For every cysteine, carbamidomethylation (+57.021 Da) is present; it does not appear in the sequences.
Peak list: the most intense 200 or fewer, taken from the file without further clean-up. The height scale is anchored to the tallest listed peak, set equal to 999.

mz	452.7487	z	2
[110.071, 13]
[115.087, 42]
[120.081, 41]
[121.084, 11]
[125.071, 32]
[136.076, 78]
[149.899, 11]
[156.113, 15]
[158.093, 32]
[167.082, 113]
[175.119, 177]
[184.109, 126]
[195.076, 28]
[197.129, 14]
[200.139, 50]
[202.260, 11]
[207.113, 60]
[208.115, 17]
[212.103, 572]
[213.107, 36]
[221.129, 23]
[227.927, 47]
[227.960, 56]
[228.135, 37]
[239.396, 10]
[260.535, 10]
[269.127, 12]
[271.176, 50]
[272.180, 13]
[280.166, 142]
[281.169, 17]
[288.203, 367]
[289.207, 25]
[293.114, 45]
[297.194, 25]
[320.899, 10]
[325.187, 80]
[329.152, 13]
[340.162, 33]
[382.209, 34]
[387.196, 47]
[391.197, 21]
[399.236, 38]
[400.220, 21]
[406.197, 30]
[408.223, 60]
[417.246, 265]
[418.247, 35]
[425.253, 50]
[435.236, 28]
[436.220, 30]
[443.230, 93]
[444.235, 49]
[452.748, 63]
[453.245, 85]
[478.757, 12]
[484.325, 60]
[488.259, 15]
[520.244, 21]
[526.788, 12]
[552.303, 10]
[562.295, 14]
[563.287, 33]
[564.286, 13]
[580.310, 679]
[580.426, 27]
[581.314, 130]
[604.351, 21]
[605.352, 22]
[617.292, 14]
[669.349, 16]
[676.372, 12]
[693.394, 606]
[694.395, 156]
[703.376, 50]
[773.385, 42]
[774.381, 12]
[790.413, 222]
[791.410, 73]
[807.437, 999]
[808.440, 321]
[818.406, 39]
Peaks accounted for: y6 (807.44) | y4 (580.31) | y5 (693.39) | b2 (212.10) | y2 (288.20) | y6 M+1 (808.44) | y3 (417.25) | y6-NH3 (790.41) | y1 (175.12) | y5 M+1 (694.40) | y4 M+1 (581.31) | a2 (184.11) | b3 (325.19) | Y immonium (136.08) | y6-NH3 M+1 (791.41) | precursor 2+ (452.75) | int. NI-CO (200.14) | y2-NH3 (271.18) | int. YE (293.11) | y3-H2O (399.24) | int. NI (228.14) | b2 M+1 (213.11) | y3 M+1 (418.25) | y4-NH3 (563.29) | y1-NH3 (158.09) | int. IYE (406.20) | b2-NH3 (195.08) | a3 (297.19) | y2 M+1 (289.21) | int. NIYE (520.24) | int. NIY (391.20) | y3-NH3 (400.22) | y4-H2O (562.30) | b5 (617.29) | y4-NH3 M+1 (564.29) | y2-NH3 M+1 (272.18) | y5-NH3 (676.37)
Best match: PNIYELR
How sure: confident, 99%
Modified residues: none; Calculated mass: 903.4814 Da; Matched intensity: 78%; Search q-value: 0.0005; Specificity: one end was not made by the enzyme; Order not shown by the fragments: none

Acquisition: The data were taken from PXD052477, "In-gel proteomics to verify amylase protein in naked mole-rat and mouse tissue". Species listed for the study: Mus musculus and Heterocephalus glaber. Tissue homogenized in RIPA, SDS-PAGE, gel bands (22-65 kDa) excised, reduced, alkylated, trypsin digested, StageTip cleanup; nanoLC C18 on Orbitrap Exploris 480 with FAIMS (-40/-60 V), DDA top 12. The sample: extract: in-gel tryptic digest. Enzyme used for proteolysis: trypsin. These are HCD spectra acquired on Orbitrap Exploris 480.